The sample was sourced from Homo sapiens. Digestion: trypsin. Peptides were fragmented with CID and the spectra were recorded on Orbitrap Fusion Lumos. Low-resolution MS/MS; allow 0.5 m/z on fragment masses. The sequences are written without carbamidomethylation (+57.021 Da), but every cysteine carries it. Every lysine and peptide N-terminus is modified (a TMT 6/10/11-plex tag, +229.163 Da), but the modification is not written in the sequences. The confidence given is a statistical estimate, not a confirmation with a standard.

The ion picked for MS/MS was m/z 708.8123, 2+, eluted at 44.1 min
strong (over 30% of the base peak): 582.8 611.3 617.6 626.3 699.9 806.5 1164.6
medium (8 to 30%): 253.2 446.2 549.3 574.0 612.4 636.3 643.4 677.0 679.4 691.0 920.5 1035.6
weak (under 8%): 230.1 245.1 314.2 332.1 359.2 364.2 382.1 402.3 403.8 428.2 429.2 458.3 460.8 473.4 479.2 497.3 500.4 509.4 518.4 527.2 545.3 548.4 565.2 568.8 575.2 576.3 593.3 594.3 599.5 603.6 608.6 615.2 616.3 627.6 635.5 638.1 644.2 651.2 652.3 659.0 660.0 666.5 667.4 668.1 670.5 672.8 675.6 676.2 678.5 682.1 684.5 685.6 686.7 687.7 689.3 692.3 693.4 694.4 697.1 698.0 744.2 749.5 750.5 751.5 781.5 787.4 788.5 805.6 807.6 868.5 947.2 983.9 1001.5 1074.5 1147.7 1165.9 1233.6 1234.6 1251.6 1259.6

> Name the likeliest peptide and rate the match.
GDM[Oxidation]SAVNDESF
How sure: 99%
Close rivals: none

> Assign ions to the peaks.
253.2  y2
382.1  y3
479.2  y4-H2O
497.3  y4
549.3  b3
593.3  y5-H2O
594.3  y5-NH3
611.3  y5
612.4  y5 isotope
636.3  b4
679.4  a5
689.3  b5-H2O
692.3  y6-H2O
699.9  precursor-H2O++
781.5  y7
806.5  b6
807.6  b6 isotope
868.5  y8
920.5  b7
1035.6  b8
1164.6  b9
1233.6  b10-H2O
1251.6  b10

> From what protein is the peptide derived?
RING1 and YY1-binding protein (RYBP, Q8N488), residues 218 to 228.

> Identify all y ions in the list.
y2, y3, y4, y5, y7 and y8.

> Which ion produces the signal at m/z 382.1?
mz=382.1; ion=y3; description=the last 3 residues (ESF), charge 1+

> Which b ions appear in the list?
b3, b4, b6, b7, b8, b9 and b10.